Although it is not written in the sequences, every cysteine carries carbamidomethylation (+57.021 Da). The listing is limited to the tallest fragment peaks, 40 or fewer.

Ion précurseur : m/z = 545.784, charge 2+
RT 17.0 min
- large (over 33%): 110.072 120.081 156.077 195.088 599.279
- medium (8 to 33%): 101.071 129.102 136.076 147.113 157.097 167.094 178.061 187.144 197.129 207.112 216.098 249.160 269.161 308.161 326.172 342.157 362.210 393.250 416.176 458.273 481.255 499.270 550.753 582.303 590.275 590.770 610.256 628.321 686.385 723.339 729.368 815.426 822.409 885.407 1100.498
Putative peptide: GHFHMIVIH
Confidence: 99%
Molecular formula: C51H75N15O10S | Monoisotopic mass: 1089.5542 Da | Cleavages seen: 6 of 8 | Taxon: Homo sapiens | Neutral mass: 1089.553 Da
Matched peaks: 110.072: Imm-H, 120.081: Imm-F, 156.077: y1, 167.094: a2, 195.088: b2, 269.161: y2, 342.157: b3, 416.176: internal-FHM, 610.256: b5, 723.339: b6, 822.409: b7

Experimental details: The sample derives from Homo sapiens. Sample conditions: material: sperm; extract: acid-extracted protamines, gel bands of protamine 1 and 2. The digest was prepared with trypsin. The instrument in this experiment was Orbitrap Fusion Lumos.